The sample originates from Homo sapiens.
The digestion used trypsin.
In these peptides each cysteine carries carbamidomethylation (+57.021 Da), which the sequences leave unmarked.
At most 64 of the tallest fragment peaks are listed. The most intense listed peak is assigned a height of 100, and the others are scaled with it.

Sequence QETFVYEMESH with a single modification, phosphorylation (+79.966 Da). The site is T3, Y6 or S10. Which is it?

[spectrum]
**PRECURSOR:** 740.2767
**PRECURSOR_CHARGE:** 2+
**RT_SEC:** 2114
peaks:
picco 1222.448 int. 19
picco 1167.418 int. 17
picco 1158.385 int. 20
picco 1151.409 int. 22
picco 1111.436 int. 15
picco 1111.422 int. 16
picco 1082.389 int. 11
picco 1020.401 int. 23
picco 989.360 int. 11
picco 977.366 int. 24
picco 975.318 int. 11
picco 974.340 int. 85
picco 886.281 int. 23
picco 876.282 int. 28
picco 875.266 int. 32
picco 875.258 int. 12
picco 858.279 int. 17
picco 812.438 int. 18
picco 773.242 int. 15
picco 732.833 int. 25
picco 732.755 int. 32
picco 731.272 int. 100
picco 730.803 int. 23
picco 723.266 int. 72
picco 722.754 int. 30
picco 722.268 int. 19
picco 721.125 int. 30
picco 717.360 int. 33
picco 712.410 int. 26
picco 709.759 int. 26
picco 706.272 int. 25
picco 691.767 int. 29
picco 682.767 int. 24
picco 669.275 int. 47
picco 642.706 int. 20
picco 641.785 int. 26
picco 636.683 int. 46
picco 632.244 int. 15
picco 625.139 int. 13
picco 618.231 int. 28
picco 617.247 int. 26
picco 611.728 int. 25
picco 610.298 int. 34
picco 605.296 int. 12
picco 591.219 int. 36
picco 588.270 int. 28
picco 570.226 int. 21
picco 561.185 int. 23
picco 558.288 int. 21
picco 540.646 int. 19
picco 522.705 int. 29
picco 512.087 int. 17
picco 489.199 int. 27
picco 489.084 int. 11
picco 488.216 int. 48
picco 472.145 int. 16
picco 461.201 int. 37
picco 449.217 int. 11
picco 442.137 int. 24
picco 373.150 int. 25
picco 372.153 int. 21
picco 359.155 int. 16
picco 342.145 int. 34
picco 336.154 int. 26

There is a fit between b3+ at 359.155, y6+ at 875.266 and y7+ at 974.340 and Y6, and none between b3+ at 359.155, y6+ at 875.266 and y7+ at 974.340 and T3. y3+ at 372.153, y5+ at 632.244 and b7+ at 977.366: consistent with Y6, not with S10. site: Y6 | peptide: QETFVY[Phospho]EMESH.

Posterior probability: 99%
Ion assignments: {"precursor-H2O++": 731.272, "y7+": 974.340, "b4-H2O+": 488.216, "TFVY[Phospho] internal": 591.219, "y6+": 875.266, "b5-NH3+": 588.270, "b4-NH3+": 489.199, "y9++": 611.728, "b7+": 977.366, "y3+": 372.153, "y9+": 1222.448, "b3+": 359.155, "y5+": 632.244, "b5+": 605.296}